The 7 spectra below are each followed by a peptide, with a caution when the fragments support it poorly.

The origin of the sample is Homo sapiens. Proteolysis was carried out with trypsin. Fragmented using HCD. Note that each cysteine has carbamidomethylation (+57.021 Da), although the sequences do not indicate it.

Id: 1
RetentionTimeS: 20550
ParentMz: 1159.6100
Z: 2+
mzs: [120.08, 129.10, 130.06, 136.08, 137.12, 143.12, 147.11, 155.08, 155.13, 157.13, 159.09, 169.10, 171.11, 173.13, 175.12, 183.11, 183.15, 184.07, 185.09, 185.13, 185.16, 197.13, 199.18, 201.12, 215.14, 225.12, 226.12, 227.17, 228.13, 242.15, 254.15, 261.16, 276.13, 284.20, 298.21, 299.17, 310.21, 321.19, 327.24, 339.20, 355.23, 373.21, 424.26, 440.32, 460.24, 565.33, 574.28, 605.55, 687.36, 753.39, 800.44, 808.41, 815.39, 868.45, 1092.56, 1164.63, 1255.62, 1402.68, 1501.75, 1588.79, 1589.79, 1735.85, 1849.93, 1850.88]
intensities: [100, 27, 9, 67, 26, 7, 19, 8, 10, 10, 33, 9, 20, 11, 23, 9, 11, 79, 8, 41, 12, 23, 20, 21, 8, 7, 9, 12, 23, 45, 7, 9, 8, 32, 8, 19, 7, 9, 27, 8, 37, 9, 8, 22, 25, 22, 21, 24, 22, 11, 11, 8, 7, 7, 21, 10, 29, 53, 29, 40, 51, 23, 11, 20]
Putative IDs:
#1 LGLALNFSVFYYEILNSPEK via the M+1 peak	70%
#2 LGLALN[Deamidated]FSVFYYEILNSPEK	15%
Either deamidation, or the instrument picked a heavier isotope.
Annotated peaks under the best match: 120.08 immonium F; 136.08 immonium Y; 1402.68 y11; 1589.79 y13 isotope; 242.15 int(GLA); 185.13 int(LA); 1588.79 y13; 355.23 b4; 284.20 b3; 1255.62 y10; 1501.75 y12; 327.24 a4; 129.10 y1-H2O; 460.24 y4; 1735.85 y14; 228.13 int(LN); 687.36 y6; 565.33 b6-NH3; 574.28 y5; 1092.56 y9; 171.11 b2; 199.18 int(IL-CO); 147.11 y1; 299.17 int(ALN); 227.17 int(IL); 1849.93 y15; 800.44 y7; 157.13 int(LA-CO); 373.21 y3; 185.09 int(SP); 298.21 int(LAL); 143.12 a2

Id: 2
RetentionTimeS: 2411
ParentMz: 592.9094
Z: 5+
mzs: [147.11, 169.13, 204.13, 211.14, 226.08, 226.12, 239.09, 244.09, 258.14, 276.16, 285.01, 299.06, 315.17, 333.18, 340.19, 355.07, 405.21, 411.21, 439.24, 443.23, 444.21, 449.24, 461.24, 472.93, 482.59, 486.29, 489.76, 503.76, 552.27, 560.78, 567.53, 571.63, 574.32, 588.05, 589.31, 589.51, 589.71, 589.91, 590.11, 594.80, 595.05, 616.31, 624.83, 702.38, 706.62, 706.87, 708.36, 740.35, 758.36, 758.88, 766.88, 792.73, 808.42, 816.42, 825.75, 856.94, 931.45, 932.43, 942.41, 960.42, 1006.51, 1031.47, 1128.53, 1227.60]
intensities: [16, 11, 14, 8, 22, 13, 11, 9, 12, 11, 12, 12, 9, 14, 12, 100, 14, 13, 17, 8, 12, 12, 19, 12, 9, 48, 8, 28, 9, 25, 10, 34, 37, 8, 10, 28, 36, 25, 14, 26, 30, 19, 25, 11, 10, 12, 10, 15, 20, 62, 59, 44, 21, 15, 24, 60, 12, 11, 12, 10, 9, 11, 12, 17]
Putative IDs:
#1 HIRLENNENKPVTNSRDTQEVPLEK	90%
Mods: none
Taxon: Homo sapiens
Order not fixed by the main ion series: H1-N7, N14-E20, P22-L23
Annotated peaks: 758.88 y13++; 856.94 y15++; 486.29 y4; 792.73 b20+++; 589.71 prec-NH3^5 isotope; 571.63 y15+++; 589.51 prec-NH3^5; 503.76 b8++; 624.83 b10++; 560.78 b9++; 589.91 prec-NH3^5 2nd isotope; 825.75 b21+++; 226.08 int(EN-H2O); 808.42 y14++; 616.31 b10-NH3++; 439.24 b7++; 147.11 y1; 590.11 prec-NH3^5 3rd isotope; 449.24 b11+++; 340.19 int(PLE); 258.14 y2-H2O; 276.16 y2; 708.36 y12++; 589.31 prec-H2O^5; 244.09 int(EN); 1006.51 b8; 552.27 b9-NH3++; 315.17 int(VTN); 211.14 int(PL)

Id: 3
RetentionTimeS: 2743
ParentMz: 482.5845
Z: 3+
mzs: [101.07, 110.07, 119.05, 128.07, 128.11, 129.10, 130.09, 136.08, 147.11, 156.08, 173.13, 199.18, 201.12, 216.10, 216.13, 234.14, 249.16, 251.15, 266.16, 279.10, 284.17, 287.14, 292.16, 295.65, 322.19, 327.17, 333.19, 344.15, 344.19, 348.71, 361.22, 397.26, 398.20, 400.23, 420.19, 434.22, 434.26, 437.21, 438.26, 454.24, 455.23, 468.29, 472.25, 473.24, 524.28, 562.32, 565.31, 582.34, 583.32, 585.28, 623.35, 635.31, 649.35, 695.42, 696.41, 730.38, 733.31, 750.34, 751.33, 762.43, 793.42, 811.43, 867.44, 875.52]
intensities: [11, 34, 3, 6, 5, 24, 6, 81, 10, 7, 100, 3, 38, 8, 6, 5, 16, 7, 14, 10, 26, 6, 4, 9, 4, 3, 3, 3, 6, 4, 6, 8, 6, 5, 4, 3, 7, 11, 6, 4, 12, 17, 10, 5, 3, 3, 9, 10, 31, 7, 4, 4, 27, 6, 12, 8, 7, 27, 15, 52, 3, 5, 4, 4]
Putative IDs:
#1 KSQQYDLN[Deamidated]ALHK	99%
Mods: deamidation on N8
Order not fixed by the main ion series: K1-S2
Annotated peaks: 136.08 immonium Y; 110.07 immonium H; 583.32 y5; 750.34 b6; 284.17 y2; 129.10 y1-H2O; 468.29 y4; 266.16 y2-H2O; 455.23 b4-NH3; 696.41 y6; 437.21 int(N[Deamidated]ALH); 101.07 immonium Q; 147.11 y1; 472.25 b4; 397.26 y3; 733.31 b6-NH3; 130.09 y1-NH3; 216.13 b2; 344.19 b3; 811.43 y7; 322.19 int(ALH); 348.71 y6++; 454.24 b4-H2O; 635.31 b5; 292.16 y5++; 420.19 int(QQY); 327.17 b3-NH3; 793.42 y7-H2O; 344.15 int(SQQ)

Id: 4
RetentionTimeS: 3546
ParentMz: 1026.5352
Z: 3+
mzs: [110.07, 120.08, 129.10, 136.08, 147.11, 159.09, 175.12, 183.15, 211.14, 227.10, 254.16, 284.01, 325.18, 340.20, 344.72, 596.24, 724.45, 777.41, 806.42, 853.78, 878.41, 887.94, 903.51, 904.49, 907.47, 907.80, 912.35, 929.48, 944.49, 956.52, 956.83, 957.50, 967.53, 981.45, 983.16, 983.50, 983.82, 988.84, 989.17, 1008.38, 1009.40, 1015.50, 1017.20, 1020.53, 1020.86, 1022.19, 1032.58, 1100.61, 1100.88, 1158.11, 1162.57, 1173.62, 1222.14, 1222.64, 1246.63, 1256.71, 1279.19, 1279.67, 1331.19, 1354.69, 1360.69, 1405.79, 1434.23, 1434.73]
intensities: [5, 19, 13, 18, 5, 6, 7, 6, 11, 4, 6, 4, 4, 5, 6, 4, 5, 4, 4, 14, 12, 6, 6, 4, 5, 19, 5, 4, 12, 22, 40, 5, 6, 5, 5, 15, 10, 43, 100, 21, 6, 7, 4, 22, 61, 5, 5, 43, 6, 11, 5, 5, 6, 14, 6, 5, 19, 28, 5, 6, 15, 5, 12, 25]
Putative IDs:
#1 LPFYNQDHEKLFELILMEEIRFPR	99%
Mods: none
Taxon: Homo sapiens
Order not fixed by the main ion series: H8-K10, L11-L14, L16-E19, I20-P23
Annotated peaks: 989.17 y23+++ isotope; 1020.86 prec-NH3+++; 988.84 y23+++; 1100.61 y17++; 1434.73 y22++ isotope; 1020.53 prec-H2O+++; 1279.19 y20++; 120.08 immonium F; 136.08 immonium Y; 1360.69 y21++; 1222.64 y19++ isotope; 1434.23 y22++; 944.49 b15++; 878.41 b7; 211.14 b2; 1158.11 y18++; 175.12 y1; 903.51 y14++; 183.15 a2; 887.94 b14++; 1222.14 y19++; 254.16 y2-H2O; 344.72 y5++; 1173.62 y9-NH3; 340.20 b3-H2O; 110.07 immonium H; 907.47 y21+++; 929.48 y7-NH3

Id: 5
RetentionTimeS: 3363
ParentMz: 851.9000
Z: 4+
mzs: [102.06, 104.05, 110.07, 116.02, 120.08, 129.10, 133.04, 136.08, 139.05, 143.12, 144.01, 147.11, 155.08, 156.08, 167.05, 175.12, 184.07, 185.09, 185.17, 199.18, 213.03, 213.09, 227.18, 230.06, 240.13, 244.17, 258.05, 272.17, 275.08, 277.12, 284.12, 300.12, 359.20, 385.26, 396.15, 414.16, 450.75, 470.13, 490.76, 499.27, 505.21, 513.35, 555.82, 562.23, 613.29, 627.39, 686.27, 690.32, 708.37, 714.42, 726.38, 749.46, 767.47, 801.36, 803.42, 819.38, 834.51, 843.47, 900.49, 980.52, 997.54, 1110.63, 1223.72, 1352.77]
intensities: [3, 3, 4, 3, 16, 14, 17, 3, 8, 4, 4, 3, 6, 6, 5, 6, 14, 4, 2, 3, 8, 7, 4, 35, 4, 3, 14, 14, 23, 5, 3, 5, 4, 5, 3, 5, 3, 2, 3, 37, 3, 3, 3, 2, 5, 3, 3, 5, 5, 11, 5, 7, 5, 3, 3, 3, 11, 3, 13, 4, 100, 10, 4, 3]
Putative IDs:
#1 CNPDSNSANCLEEKGPMFELLPGESNKIPR via the M+1 peak	85%
Mods: only the fixed ones
Taxon: Homo sapiens
Order not fixed by the main ion series: C1-N2, P3-E19
Annotated peaks: 997.54 y9; 499.27 y9++; 275.08 b2; 133.04 a1; 120.08 immonium F; 258.05 b2-NH3; 272.17 y2; 900.49 y8; 714.42 y6; 1110.63 y10; 213.09 int(PD); 175.12 y1; 155.08 int(GP); 385.26 y3; 277.12 int(FE); 300.12 int(PDS); 613.29 int(PGESNK); 414.16 int(NPDS); 980.52 y9-NH3; 227.18 int(LL); 1223.72 y11; 185.09 int(PD-CO); 102.06 immonium E; 490.76 y9-NH3++; 555.82 y10++; 843.47 y7; 450.75 y8++; 284.12 int(PGE); 627.39 y5; 199.18 int(LL-CO); 505.21 int(PMFE); 513.35 y4; 104.05 immonium M; 470.13 b4-NH3

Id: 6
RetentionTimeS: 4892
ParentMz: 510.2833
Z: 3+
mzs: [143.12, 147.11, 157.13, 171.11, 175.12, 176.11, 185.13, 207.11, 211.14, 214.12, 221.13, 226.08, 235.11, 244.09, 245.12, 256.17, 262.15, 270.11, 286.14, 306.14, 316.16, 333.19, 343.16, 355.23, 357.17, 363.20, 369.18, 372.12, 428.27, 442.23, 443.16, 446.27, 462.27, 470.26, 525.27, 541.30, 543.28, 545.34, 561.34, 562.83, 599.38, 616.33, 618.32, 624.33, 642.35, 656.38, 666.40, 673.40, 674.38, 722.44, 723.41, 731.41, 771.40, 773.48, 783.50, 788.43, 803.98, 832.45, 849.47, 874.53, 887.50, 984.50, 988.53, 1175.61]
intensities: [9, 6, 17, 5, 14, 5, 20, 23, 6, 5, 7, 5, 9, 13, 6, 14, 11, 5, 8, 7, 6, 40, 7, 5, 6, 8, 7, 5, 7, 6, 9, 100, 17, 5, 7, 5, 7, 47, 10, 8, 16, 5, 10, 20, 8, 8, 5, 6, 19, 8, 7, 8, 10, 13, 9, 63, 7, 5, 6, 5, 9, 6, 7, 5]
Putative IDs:
#1 LAAVDATVNQ[Deamidated]VLASR	85%
#2 LAAVDATVN[Deamidated]QVLASR	15%
Localization is not certain.
Mods: deamidation on Q10
Taxon: Homo sapiens
Order not fixed by the main ion series: L1-A2
Annotated peaks under the best match: 446.27 y4; 788.43 y7; 545.34 y5; 333.19 y3; 185.13 b2; 624.33 b7-H2O; 674.38 y6; 157.13 a2; 256.17 b3; 175.12 y1; 244.09 int(NQ[Deamidated]); 262.15 y2; 771.40 y7-NH3; 887.50 y8; 143.12 int(AV-CO); 286.14 int(AVD); 642.35 b7; 656.38 y6-H2O; 343.16 int(VNQ[Deamidated]); 428.27 y4-H2O; 988.53 y9; 357.17 int(AAVD); 984.50 b10; 442.23 int(VNQ[Deamidated]V); 316.16 y3-NH3; 245.12 y2-NH3; 470.26 b5; 214.12 int(VN); 355.23 b4; 541.30 b6; 171.11 int(AV)

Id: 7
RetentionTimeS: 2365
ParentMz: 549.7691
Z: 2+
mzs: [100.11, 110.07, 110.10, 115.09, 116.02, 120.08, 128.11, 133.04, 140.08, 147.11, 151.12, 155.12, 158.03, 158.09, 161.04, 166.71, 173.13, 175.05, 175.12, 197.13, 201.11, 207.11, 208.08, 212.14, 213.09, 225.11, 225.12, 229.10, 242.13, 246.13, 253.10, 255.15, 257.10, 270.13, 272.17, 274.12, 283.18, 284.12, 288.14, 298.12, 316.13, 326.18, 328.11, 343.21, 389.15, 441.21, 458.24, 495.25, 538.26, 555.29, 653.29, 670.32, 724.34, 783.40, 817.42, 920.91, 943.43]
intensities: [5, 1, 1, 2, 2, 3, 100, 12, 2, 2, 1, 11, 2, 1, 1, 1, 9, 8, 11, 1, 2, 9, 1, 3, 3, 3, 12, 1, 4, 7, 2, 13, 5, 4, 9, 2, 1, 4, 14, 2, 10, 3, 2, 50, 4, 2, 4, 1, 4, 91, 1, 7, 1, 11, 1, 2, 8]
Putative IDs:
#1 [Acetyl]-ICLDPDAPR	99%
Mods: acetylation on the N-terminus
Taxon: Homo sapiens
Order not fixed by the main ion series: none
Annotated peaks: 128.11 a1; 555.29 y5; 343.21 y3; 288.14 a2; 255.15 y2-NH3; 133.04 immonium C(cam); 175.12 y1; 783.40 y7; 316.13 b2; 272.17 y2; 943.43 y8; 670.32 y6; 246.13 int(CL-CO); 538.26 y5-NH3; 458.24 y4; 389.15 int(CLD); 284.12 int(PDA); 213.09 int(DP); 326.18 y3-NH3; 298.12 b2-H2O; 274.12 int(CL); 441.21 y4-NH3; 328.11 int(DPD); 158.09 y1-NH3; 653.29 y6-NH3